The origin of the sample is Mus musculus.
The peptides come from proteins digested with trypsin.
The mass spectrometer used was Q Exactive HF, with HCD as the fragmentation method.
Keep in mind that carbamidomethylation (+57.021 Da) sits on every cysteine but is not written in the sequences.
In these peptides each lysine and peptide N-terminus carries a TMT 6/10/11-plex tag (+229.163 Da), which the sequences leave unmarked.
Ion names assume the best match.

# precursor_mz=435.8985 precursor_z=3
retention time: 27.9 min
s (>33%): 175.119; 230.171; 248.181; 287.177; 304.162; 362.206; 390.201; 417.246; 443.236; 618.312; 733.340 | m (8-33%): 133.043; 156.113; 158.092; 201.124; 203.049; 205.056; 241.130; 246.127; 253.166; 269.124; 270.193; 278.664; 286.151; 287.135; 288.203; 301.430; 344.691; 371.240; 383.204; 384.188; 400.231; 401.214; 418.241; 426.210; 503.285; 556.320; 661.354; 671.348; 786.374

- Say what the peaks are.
  175.12 y1; 304.16 y2; 287.18 y4^2+; 344.69 y5^2+; 390.20 b1; 503.29 b2; 618.31 b3; 733.34 b4; 158.09 y1-17; 286.15 y2-18; 287.14 y2-17; 443.24 y3-17; 556.32 y4-17; 278.66 y4-17^2+; 671.35 y5-17; 786.37 y6-17; 362.21 a1; 270.19 int(LR); 133.04 imm(C(cam)); 230.17 tag ion

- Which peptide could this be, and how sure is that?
  CLDDLRER - very high, 99%

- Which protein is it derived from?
  Elongation factor-like GTPase 1 (Efl1, Q8C0D5), residues 670 to 677.

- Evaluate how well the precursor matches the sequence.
  We calculate m/z 435.8976, so the error is +2.1 ppm.